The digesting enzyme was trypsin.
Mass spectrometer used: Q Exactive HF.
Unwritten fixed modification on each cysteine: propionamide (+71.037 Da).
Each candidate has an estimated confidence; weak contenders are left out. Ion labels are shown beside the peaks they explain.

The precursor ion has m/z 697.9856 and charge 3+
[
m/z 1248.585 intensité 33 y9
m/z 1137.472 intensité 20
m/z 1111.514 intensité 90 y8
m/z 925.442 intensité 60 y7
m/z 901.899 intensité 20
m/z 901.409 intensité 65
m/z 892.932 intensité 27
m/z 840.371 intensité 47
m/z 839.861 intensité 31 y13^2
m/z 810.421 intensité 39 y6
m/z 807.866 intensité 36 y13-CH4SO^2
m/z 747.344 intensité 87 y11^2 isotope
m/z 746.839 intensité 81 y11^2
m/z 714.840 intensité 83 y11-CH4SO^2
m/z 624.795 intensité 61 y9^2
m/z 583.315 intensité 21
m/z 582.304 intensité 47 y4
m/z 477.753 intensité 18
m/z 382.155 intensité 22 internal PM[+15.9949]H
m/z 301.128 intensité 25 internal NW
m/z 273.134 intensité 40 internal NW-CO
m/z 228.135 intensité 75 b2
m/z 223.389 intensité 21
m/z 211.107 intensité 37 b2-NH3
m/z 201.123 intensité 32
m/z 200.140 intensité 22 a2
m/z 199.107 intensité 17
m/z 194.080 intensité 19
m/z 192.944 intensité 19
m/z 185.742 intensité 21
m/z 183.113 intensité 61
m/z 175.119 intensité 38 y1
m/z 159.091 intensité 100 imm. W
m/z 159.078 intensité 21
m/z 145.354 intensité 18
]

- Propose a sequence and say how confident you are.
  1) LNWGEPM[+15.9949]HWDLDMYIR (confidence 99%)

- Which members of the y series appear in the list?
  y1, y4, y6, y7, y8, y9, y11 and y13.

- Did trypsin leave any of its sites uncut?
  There are none.